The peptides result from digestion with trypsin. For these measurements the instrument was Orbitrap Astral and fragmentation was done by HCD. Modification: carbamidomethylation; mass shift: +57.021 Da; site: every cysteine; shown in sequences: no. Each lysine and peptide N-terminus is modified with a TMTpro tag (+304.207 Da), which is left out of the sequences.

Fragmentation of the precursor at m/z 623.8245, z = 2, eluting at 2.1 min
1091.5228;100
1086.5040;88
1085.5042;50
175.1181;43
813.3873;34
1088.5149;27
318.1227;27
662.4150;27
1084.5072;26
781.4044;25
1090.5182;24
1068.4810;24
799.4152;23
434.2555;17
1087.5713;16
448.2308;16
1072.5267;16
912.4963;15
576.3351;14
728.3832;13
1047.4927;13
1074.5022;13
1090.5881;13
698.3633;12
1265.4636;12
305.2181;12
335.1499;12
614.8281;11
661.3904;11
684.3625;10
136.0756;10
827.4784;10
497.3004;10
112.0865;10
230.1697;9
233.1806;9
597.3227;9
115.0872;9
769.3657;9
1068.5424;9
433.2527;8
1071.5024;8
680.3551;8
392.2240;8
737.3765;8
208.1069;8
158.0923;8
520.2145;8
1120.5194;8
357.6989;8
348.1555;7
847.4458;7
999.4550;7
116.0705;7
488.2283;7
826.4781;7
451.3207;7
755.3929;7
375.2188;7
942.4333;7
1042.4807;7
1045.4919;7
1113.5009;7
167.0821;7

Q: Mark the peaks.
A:
175.12,y1+ +R
335.15,y2+ +C
448.23,y3+ +I
813.39,y6+ +YTT
434.26,b1+ +E
597.32,b2+ +Y
698.36,b3+ +T
799.42,b4+ +T
912.50,b5+ +I
1072.53,b6+ +C
158.09,y1-NH3+
318.12,y2-NH3+
680.36,b3-H2O+
781.40,b4-H2O+
614.83,p-H2O++
112.09,Imm-R-NH3
136.08,Imm-Y

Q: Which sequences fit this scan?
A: EYTTICR (0.99)